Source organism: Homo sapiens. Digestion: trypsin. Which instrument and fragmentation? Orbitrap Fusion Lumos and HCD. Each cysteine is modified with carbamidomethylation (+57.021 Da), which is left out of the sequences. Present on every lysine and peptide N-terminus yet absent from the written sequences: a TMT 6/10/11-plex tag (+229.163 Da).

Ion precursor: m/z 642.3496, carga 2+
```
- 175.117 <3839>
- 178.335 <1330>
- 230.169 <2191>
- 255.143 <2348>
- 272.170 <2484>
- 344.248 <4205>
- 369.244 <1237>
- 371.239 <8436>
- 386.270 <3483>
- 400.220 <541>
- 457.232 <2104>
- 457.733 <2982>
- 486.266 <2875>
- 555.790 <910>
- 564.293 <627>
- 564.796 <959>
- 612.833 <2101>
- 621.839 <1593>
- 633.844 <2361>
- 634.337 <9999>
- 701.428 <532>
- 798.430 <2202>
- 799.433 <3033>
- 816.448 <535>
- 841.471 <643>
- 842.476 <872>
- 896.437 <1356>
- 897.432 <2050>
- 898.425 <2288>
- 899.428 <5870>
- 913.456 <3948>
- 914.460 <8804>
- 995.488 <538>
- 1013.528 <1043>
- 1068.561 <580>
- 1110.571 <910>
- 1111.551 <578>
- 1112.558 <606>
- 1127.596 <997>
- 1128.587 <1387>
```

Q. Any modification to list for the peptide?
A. No.

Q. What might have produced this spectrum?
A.
1. RPAEDDVPR [near certain]

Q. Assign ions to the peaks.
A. [(175.117, "y1"), (230.169, "whole tag"), (255.143, "y2-NH3"), (272.170, "y2"), (371.239, "y3"), (386.270, "b1"), (457.232, "b6^2"), (486.266, "y4"), (798.430, "b5"), (896.437, "b6-NH3"), (898.425, "y8"), (913.456, "b6"), (995.488, "b7-NH3")]

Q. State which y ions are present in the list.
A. y1, y2, y3, y4 and y8.

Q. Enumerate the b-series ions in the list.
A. b1, b5 and b6.

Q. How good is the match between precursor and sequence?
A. +1.1 ppm, based on a calculated m/z of 642.3489.